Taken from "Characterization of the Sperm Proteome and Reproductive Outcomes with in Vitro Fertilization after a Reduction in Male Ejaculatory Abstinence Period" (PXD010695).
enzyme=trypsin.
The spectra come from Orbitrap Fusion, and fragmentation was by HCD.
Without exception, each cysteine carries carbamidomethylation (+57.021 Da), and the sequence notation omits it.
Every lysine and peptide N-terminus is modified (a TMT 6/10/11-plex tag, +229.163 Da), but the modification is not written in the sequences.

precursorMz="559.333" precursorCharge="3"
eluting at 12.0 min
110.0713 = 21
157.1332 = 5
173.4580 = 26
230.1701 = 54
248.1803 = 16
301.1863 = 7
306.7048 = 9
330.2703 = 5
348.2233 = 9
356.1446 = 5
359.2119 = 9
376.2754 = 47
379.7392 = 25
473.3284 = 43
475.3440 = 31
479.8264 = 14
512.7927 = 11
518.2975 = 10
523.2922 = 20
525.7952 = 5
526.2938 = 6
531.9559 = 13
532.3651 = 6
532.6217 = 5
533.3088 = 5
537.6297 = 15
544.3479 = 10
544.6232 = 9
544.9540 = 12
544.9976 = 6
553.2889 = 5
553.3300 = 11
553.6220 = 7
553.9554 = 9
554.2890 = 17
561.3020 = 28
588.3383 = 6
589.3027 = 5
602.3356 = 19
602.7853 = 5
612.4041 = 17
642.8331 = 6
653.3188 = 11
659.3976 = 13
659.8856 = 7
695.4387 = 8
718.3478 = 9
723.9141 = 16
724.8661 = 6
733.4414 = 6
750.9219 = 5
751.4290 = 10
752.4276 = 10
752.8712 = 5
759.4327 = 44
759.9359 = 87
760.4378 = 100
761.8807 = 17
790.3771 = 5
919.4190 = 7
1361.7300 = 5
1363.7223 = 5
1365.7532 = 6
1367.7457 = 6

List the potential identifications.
{"ETEEQKPK": 0.99}

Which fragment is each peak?
230.17 is intact tag | 359.21 is b1 | 376.28 is y1 | 473.33 is y2 | 479.83 is y4^2+ | 544.35 is y5^2+ | 553.33 is precursor-18^3+ | 589.30 is b3 | 602.34 is b6^2+ | 659.40 is y7^2+ | 718.35 is b4

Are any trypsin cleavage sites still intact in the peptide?
Zero missed sites.

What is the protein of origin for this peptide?
Coiled-coil domain-containing protein 39 (CCDC39, Q9UFE4), residues 788 to 795.

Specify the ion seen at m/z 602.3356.
mz=602.3356; ion=b6^2+; description=the first 6 residues (ETEEQK), charge 2+